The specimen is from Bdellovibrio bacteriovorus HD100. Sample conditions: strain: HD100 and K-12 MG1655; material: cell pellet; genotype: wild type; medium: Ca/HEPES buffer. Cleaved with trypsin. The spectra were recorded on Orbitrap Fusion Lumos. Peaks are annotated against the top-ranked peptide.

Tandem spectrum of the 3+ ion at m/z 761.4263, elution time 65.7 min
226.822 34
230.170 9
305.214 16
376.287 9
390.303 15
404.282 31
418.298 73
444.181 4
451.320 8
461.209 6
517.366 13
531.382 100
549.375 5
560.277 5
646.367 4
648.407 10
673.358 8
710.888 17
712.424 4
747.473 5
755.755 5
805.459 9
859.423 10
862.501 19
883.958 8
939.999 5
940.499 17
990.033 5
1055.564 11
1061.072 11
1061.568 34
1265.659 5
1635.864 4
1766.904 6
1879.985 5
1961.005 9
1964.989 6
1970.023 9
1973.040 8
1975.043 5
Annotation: {"305.21": "tag ion", "376.29": "a1", "404.28": "b1", "444.18": "y4-NH3", "461.21": "y4", "517.37": "b2", "560.28": "y5", "646.37": "y9²⁺", "648.41": "b3", "673.36": "y6", "710.89": "y10²⁺", "712.42": "b7²⁺", "747.47": "b4", "755.76": "precursor-NH3³⁺", "805.46": "b9²⁺", "859.42": "y8", "862.50": "b5", "940.00": "y14²⁺"}
Best hit: [+304.2071]-VIMVDEK[+304.2071]GEIVNGDR
Confidence: secure
Calculated mass: 2281.2597 Da
Precursor mass error: -1.2 ppm
Explained intensity: 32%
Backbone bonds with an ion: 10 of 14
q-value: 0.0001
Protein match: Phosphoglucosamine mutase (glmM, Q6MLS4)
Protein's organism: Bdellovibrio bacteriovorus
Precursor neutral mass: 2281.257 Da